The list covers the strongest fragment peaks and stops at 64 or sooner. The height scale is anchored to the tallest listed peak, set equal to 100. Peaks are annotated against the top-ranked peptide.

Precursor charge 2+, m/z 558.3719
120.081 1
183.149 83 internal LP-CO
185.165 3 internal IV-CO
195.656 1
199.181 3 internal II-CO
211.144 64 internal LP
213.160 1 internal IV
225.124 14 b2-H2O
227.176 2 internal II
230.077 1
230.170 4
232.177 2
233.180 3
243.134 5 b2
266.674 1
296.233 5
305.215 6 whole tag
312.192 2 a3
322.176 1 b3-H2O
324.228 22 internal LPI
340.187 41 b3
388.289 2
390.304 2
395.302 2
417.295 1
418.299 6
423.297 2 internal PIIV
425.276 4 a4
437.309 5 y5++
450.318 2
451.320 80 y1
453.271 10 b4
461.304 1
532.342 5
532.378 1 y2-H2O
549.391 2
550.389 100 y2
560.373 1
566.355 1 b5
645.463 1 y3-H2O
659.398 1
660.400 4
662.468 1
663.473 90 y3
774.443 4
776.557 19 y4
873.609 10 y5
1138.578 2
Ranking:
  (ac)-SLPIIVK(tmtpro) [firm, 99%]
Monoisotopic mass: 1114.7286 Da
Intensity explained: 91%
Bond coverage: 5 of 6

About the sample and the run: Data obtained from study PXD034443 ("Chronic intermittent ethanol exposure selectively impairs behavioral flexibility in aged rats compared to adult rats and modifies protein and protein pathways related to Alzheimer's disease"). The sample was prepared from Rattus norvegicus. The sample: material: hippocampus; time: aged (70 weeks old at start); tmt mix: ethanol gavage and water gavage rats; fraction: 9. Protein cleavage by trypsin. Mass spectrometer: Q Exactive HF.